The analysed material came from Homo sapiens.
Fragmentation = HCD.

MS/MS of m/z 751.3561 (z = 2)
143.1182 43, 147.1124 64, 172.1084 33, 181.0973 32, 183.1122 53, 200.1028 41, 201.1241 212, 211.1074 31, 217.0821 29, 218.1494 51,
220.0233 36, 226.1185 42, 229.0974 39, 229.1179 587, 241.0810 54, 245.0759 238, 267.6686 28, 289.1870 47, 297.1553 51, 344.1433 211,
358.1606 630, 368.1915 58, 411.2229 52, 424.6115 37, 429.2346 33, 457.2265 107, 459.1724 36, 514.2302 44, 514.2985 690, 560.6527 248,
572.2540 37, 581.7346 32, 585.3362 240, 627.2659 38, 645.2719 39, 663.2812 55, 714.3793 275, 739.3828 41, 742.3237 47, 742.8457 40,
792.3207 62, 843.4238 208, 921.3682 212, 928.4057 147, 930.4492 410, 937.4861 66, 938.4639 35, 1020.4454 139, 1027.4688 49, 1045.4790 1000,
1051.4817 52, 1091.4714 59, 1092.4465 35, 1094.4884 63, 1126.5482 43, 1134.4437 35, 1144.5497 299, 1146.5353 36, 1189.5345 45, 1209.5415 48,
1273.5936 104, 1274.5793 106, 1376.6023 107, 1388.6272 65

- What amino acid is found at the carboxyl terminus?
  Lysine [K].

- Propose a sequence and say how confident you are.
  * IDEVDSEEAPQAAK (firm)

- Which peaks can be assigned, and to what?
  y10 at 1045.4790, y5 at 514.2985, b3 at 358.1606, b2 at 229.1179, y9 at 930.4492, y11 at 1144.5497, y7 at 714.3793, y6 at 585.3362, int DE at 245.0759, a2 at 201.1241, int DEV at 344.1433, y8 at 843.4238, b4 at 457.2265, y12 at 1273.5936, y13 at 1388.6272, y1 at 147.1124, int APQA at 368.1915, y2 at 218.1494, int APQ at 297.1553, y10-H2O at 1027.4688, y3 at 289.1870, y11-H2O at 1126.5482, int PQ at 226.1185, int QA at 200.1028, parent-NH3++ at 742.8457, b5 at 572.2540, int DEVD at 459.1724, int QA-CO at 172.1084, a4 at 429.2346, b2-H2O at 211.1074, int SE at 217.0821

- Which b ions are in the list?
  b2, b3, b4 and b5.